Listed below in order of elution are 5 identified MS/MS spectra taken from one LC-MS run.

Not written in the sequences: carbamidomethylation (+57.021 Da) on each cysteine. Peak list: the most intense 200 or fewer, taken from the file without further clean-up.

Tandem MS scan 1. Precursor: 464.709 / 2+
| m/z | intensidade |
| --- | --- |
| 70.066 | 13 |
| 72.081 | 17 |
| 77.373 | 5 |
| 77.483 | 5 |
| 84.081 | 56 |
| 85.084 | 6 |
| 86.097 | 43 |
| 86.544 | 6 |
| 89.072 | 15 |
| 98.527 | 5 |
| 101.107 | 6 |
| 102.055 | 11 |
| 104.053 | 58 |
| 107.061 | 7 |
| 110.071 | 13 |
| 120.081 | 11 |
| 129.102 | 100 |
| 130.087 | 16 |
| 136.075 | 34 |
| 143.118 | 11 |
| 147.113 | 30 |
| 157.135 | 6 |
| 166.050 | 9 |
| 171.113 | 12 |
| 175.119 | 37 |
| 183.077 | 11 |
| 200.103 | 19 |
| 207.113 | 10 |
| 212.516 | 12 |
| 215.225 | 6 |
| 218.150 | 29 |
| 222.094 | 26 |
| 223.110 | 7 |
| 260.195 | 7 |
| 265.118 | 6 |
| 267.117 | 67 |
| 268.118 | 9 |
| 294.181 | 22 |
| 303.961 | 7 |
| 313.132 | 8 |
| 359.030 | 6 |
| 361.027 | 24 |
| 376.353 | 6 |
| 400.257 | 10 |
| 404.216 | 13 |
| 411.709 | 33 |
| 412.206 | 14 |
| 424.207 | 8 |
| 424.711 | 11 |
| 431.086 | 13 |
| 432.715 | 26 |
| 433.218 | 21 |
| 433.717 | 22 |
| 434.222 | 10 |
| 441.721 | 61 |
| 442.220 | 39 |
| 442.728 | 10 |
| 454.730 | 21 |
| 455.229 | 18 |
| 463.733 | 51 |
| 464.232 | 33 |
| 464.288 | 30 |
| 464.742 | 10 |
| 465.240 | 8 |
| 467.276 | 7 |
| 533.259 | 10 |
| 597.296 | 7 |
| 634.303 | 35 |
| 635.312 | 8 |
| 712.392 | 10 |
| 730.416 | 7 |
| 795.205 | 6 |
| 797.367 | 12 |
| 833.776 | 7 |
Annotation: y1 at 147.113; y2 at 218.150; y4 at 404.216; y5 at 533.259; y6 at 634.303; y7 at 797.367; y1-H2O at 129.102; y1-NH3 at 130.087; a2 at 267.117; imm(K-NH3) at 84.081; imm(K) at 101.107; imm(E) at 102.055; imm(M) at 104.053; imm(Y) at 136.075; imm(K-NH3) M+1 at 85.084; a2 M+1 at 268.118; y6 M+1 at 635.312
Suggested sequence: MYTEGEAK, firm
Mods: none
Chemical formula: C39H61N9O15S
Calculated mass: 927.4008 Da
Neutral mass: 927.403 Da

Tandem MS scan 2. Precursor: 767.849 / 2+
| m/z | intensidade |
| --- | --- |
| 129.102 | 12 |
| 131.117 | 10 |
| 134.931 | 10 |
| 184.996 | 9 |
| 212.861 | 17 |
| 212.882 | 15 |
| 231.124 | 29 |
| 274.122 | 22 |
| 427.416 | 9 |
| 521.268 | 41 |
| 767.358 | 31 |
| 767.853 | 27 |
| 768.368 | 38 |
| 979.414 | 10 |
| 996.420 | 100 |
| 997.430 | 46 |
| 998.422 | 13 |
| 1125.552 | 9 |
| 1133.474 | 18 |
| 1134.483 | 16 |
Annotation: y8 at 996.420; y9 at 1133.474; b2 at 274.122; b4-H2O at 521.268; precursor(2+) at 767.853; y8 M+1 at 997.430; y9 M+1 at 1134.483
Suggested sequence: ICKHPESNFCSR, good
Mods: only the fixed ones
Chemical formula: C63H99N21O20S2
Calculated mass: 1533.6817 Da
Neutral mass: 1533.683 Da

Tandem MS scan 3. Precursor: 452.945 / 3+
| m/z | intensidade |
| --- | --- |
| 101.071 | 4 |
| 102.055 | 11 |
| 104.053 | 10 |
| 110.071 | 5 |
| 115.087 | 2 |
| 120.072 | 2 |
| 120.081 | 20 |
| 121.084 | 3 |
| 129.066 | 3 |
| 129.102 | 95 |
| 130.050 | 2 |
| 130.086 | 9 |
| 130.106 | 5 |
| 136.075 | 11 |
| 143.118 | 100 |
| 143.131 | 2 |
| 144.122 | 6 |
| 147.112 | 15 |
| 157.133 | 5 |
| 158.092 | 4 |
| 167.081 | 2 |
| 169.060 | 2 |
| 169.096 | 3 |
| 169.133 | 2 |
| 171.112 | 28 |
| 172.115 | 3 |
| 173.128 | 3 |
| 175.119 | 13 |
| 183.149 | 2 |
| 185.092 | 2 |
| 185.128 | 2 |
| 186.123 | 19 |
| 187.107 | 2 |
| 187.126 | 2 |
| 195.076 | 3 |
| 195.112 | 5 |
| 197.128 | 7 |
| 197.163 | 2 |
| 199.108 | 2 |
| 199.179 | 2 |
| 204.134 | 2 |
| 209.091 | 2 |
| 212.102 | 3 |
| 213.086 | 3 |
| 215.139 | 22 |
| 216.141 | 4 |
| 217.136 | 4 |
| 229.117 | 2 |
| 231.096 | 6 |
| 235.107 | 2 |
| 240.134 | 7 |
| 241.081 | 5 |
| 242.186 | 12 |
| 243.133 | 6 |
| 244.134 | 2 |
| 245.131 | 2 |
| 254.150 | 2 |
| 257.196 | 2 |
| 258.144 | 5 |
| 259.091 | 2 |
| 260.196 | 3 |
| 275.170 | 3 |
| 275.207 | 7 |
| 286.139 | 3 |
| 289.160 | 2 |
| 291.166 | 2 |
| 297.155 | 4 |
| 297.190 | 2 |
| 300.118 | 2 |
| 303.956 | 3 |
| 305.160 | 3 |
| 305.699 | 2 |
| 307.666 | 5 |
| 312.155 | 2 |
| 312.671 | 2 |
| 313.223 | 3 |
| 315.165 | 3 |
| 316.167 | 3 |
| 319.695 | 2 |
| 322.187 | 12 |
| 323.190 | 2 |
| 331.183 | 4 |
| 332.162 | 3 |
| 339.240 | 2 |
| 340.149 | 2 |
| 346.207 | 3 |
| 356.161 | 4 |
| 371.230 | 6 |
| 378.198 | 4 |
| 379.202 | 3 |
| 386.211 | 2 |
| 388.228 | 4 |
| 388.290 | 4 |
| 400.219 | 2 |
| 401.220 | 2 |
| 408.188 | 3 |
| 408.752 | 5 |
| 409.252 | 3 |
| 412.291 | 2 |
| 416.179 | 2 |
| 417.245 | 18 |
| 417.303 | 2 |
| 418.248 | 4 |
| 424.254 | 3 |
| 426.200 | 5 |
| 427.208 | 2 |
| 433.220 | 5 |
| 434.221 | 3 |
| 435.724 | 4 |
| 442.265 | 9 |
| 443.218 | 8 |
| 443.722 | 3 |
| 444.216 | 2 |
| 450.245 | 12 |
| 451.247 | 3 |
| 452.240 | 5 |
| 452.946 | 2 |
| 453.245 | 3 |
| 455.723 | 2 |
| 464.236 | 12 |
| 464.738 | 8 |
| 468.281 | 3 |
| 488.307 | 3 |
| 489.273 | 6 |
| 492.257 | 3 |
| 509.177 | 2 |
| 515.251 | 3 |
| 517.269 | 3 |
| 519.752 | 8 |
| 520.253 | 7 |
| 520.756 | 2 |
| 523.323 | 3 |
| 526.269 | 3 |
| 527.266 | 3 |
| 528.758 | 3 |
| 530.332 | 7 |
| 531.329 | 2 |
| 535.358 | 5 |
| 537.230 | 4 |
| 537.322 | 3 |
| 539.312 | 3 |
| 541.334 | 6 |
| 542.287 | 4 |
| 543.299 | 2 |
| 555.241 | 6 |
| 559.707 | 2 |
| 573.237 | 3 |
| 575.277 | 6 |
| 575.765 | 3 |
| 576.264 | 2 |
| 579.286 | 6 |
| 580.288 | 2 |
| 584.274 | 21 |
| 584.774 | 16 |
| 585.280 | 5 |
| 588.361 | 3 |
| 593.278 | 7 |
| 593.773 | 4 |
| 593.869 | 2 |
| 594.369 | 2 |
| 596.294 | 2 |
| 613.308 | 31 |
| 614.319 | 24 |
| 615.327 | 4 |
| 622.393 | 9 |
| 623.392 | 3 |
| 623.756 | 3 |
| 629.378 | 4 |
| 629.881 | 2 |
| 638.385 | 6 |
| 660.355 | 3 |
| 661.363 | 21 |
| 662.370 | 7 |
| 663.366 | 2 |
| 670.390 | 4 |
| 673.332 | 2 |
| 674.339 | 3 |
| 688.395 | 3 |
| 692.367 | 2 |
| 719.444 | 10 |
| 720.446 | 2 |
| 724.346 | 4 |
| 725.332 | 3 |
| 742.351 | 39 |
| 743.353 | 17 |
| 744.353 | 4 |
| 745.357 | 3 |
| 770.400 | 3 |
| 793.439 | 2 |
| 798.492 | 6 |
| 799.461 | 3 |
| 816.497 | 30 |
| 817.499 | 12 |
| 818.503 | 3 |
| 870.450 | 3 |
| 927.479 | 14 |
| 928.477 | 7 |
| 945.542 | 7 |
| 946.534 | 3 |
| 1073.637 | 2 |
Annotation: y1 at 147.112; y2 at 275.207; y3 at 388.290; y4 at 535.358; y5 at 622.393; y6 at 719.444; y7 at 816.497; y7(2+) at 408.752; y8 at 945.542; y9 at 1073.637; y9(2+) at 537.322; y11(2+) at 629.378; b2 at 171.112; b4 at 412.291; b5 at 541.334; b6 at 638.385; b6(2+) at 319.695; y1-H2O at 129.102; y1-NH3 at 130.086; y2-H2O at 257.196; y7-H2O at 798.492; b5-H2O at 523.323; a2 at 143.118; precursor(3+) at 452.946; int ALK at 313.223; int PSF at 332.162; int LKE at 371.230; int ALKE at 442.265; int LKEP at 468.281; int PPSFIK at 670.390; imm(E) at 102.055; imm(F) at 120.081; imm(F) M+1 at 121.084; y1-H2O M+1 at 130.106; a2 M+1 at 144.122; b2 M+1 at 172.115; y7(2+) M+1 at 409.252; y5 M+1 at 623.392; y11(2+) M+1 at 629.881; y6 M+1 at 720.446; y7 M+1 at 817.499; y7 M+2 at 818.503
Suggested sequence: VALKEPPSFIKK, firm
Mods: none
Chemical formula: C65H109N15O16
Calculated mass: 1355.8177 Da
Neutral mass: 1355.813 Da
Probable co-eluting peptide: GLEEGKEYQFR (3+, m/z 452.56): y1 at 175.119; y2 at 322.187; y3 at 450.245; y4 at 613.308; y5 at 742.351; b7 at 743.353; y6 at 870.450

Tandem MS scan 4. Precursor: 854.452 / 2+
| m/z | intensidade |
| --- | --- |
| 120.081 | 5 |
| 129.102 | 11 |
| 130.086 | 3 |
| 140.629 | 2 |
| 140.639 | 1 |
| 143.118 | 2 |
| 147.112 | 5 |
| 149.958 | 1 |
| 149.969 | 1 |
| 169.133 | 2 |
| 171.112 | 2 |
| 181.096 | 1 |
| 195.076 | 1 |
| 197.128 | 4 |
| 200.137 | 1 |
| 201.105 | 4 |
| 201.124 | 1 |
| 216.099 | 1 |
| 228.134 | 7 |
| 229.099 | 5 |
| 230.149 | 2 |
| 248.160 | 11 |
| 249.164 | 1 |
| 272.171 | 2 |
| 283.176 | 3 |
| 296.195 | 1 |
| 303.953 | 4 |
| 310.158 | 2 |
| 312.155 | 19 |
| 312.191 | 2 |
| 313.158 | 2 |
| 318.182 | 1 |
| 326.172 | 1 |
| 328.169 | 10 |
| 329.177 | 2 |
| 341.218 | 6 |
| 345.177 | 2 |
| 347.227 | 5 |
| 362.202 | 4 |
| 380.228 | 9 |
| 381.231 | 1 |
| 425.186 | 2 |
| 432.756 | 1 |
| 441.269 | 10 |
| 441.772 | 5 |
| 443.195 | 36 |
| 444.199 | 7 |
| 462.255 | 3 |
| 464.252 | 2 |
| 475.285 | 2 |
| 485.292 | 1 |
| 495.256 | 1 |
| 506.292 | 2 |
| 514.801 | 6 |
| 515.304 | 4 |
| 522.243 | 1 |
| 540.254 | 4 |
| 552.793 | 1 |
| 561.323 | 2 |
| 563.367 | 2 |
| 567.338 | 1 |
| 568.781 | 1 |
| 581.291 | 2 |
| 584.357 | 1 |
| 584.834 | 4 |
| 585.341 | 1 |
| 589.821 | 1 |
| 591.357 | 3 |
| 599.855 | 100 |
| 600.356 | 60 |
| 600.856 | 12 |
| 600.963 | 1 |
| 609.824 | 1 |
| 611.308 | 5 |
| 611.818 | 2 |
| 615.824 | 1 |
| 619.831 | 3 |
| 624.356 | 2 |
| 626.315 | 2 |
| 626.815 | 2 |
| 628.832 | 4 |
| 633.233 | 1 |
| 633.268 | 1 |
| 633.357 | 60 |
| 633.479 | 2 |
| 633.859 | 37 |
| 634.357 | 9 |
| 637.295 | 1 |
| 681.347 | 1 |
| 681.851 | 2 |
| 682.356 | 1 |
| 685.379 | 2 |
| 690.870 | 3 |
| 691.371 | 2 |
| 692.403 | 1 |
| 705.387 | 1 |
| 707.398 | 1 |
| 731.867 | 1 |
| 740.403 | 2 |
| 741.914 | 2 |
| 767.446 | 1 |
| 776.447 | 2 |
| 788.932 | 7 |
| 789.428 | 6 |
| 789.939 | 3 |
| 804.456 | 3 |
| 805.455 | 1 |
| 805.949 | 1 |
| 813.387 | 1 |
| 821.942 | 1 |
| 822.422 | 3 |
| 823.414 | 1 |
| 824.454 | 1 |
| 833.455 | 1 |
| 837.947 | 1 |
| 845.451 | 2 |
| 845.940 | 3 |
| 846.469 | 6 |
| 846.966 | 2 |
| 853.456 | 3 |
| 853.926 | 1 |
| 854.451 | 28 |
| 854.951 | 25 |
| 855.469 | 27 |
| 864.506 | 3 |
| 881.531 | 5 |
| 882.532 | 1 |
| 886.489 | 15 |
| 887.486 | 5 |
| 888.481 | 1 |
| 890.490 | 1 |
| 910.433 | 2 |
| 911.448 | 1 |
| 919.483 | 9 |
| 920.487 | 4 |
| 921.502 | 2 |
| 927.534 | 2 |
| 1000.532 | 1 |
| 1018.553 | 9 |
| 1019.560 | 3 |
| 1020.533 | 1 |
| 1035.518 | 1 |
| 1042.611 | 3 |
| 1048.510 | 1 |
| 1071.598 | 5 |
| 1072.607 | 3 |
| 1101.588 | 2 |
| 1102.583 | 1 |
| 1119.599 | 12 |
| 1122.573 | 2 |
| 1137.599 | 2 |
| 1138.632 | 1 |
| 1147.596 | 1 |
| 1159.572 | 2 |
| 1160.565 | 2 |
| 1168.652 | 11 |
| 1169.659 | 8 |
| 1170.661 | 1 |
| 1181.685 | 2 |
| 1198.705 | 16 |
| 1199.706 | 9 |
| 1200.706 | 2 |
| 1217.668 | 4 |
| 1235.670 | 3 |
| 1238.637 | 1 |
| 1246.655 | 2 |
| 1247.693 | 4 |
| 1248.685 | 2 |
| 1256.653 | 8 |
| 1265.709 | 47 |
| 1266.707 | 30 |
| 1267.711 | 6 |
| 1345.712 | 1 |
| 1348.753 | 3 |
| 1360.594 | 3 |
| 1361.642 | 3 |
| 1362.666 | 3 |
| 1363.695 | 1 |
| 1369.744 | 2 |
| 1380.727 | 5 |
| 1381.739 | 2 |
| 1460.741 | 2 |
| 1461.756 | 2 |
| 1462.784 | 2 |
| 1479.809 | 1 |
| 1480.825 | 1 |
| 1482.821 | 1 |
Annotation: y1 at 147.112; y2 at 248.160; y3 at 347.227; y4 at 462.255; y5 at 561.323; y8 at 886.489; y10 at 1071.598; y11 at 1168.652; y11(2+) at 584.834; y12 at 1265.709; y12(2+) at 633.357; y13 at 1380.727; y13(2+) at 690.870; y14 at 1479.809; y14(2+) at 740.403; y15(2+) at 788.932; b2 at 229.099; b3 at 328.169; b4 at 443.195; b5 at 540.254; b6 at 637.295; b8 at 822.422; b10 at 1048.510; b12 at 1246.655; b13(2+) at 681.347; b14 at 1460.741; y1-H2O at 129.102; y1-NH3 at 130.086; y2-H2O at 230.149; y12-H2O at 1247.693; y12-H2O(2+) at 624.356; y13-NH3 at 1363.695; y14-NH3 at 1462.784; b3-H2O at 310.158; b4-H2O at 425.186; b5-H2O at 522.243; a2 at 201.105; precursor-H2O(2+) at 845.451; precursor-NH3(2+) at 845.940; precursor(2+) at 854.451; int PV-CO at 169.133; int PV at 197.128; int VT at 201.124; int PGK at 283.176; int PVD at 312.155; int PEV at 326.172; int PPGK at 380.228; y2 M+1 at 249.164; int PVD M+1 at 313.158; int PPGK M+1 at 381.231; b4 M+1 at 444.199; y11(2+) M+1 at 585.341; y12(2+) M+1 at 633.859; y12(2+) M+2 at 634.357; b13(2+) M+1 at 681.851; b13(2+) M+2 at 682.356; y13(2+) M+1 at 691.371; y15(2+) M+1 at 789.428; precursor(2+) M+1 at 854.951; y8 M+1 at 887.486; y10 M+1 at 1072.607; y11 M+1 at 1169.659; y11 M+2 at 1170.661; y12 M+1 at 1266.707; y12 M+2 at 1267.711; y13 M+1 at 1381.739; b14 M+1 at 1461.756
Suggested sequence: MPVDPPGKPEVVDVTK, firm
Mods: none
Chemical formula: C76H126N18O24S
Calculated mass: 1706.8913 Da
Neutral mass: 1706.889 Da

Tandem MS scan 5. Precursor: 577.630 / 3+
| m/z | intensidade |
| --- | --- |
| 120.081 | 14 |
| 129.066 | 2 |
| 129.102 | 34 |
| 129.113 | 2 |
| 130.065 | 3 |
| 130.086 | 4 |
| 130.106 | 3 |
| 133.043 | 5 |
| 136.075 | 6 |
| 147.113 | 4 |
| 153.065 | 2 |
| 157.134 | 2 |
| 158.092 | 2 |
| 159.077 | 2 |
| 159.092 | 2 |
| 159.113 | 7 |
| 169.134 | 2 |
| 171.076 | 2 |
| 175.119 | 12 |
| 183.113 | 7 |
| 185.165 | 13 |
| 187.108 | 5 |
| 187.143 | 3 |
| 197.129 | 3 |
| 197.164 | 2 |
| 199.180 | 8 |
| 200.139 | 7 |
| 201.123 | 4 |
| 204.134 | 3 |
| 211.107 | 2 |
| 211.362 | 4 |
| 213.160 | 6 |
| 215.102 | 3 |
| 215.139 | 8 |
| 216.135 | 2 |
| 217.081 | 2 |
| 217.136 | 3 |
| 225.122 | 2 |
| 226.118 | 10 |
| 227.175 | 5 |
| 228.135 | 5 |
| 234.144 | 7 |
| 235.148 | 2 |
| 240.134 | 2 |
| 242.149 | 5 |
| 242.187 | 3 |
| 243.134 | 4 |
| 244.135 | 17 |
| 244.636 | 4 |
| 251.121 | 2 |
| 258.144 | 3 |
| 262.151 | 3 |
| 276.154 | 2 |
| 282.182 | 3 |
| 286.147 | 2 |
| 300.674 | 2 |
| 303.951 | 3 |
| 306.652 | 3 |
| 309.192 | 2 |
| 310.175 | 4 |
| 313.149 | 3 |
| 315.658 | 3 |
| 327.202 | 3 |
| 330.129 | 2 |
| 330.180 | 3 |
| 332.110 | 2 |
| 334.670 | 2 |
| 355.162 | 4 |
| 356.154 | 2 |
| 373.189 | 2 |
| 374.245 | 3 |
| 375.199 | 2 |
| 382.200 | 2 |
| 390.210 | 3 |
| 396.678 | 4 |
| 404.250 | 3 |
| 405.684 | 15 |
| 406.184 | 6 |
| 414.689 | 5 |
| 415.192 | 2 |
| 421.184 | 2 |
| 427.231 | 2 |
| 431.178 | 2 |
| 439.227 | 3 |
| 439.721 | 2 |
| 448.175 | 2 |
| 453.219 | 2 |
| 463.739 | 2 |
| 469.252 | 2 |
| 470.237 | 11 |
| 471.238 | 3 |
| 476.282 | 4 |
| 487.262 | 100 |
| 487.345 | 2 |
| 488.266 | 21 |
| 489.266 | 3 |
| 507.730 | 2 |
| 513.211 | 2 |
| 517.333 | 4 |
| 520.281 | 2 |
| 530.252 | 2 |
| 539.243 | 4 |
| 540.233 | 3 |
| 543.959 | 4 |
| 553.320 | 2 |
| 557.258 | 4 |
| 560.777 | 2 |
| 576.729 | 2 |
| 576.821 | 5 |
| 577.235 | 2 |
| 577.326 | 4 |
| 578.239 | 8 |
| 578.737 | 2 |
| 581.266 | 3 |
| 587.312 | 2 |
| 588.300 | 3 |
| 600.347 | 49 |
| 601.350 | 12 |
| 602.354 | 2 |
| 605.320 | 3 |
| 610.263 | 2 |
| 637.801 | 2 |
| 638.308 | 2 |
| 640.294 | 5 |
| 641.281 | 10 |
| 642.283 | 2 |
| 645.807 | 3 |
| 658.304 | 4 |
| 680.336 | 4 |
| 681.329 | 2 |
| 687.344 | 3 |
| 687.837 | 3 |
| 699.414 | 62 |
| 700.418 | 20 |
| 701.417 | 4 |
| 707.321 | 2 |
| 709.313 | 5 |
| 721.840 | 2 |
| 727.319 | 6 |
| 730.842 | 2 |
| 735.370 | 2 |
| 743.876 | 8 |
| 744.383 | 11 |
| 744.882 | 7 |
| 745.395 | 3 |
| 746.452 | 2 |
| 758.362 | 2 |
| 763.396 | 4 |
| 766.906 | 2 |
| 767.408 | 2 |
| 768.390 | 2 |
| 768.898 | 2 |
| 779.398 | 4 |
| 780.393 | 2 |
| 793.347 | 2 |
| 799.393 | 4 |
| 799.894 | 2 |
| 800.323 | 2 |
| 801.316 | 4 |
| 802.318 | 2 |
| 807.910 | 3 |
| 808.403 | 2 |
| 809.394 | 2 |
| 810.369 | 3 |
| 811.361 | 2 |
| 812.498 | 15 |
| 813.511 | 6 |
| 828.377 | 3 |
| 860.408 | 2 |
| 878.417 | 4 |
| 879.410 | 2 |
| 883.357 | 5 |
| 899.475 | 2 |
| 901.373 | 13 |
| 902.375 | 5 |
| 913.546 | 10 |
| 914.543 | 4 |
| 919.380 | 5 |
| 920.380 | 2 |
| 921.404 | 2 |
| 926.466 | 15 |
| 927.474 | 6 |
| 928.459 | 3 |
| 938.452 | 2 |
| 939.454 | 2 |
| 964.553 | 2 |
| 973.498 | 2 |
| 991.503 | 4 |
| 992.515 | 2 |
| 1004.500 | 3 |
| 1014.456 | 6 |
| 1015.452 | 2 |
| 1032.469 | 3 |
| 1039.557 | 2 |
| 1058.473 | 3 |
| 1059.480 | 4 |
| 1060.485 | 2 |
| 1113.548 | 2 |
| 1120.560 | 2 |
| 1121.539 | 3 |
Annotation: y1 at 175.119; y2 at 262.151; y3 at 390.210; y4 at 487.262; y4(2+) at 244.135; y5 at 600.347; y5(2+) at 300.674; y6 at 699.414; y7 at 812.498; y8 at 913.546; b2 at 228.135; b3 at 327.202; b5 at 557.258; b6 at 658.304; b8 at 919.380; b9 at 1032.469; y1-NH3 at 158.092; y4-H2O at 469.252; y4-NH3 at 470.237; b2-NH3 at 211.107; b3-H2O at 309.192; b3-NH3 at 310.175; b5-H2O at 539.243; b5-NH3 at 540.233; b6-H2O at 640.294; b6-NH3 at 641.281; b7-H2O at 800.323; b7-NH3 at 801.316; b8-H2O at 901.373; b9-H2O at 1014.456; a2 at 200.139; int LV-CO at 185.165; int VD-CO at 187.108; int TL-CO at 187.143; int TL-H2O at 197.129; int LV at 213.160; int VD at 215.102; int TL at 215.139; int DT at 217.081; int PQ at 226.118; int PQS at 313.149; int VDD at 330.129; int DDT at 332.110; int VDDT at 431.178; imm(R) at 129.113; imm(C(cam)) at 133.043; y4(2+) M+1 at 244.636; y4-NH3 M+1 at 471.238; y4 M+1 at 488.266; y4 M+2 at 489.266; y5 M+1 at 601.350; y5 M+2 at 602.354; b6-NH3 M+1 at 642.283; y6 M+1 at 700.418; y6 M+2 at 701.417; b7-NH3 M+1 at 802.318; b8-H2O M+1 at 902.375; y8 M+1 at 914.543; b8 M+1 at 920.380; b9-H2O M+1 at 1015.452
Suggested sequence: QVVDDTCTLVIPQSR, firm
Mods: only the fixed ones
Chemical formula: C72H123N21O26S
Calculated mass: 1729.8669 Da
Neutral mass: 1729.868 Da

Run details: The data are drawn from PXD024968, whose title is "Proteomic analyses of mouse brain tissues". Sample species: Mus musculus. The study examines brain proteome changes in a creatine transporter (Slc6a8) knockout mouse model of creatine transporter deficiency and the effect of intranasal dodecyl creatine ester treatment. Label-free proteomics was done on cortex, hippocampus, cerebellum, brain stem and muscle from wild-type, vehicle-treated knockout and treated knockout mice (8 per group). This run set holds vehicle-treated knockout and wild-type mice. Protease for the digest: trypsin. Tandem mass spectra were obtained on Q Exactive HF by means of HCD fragmentation.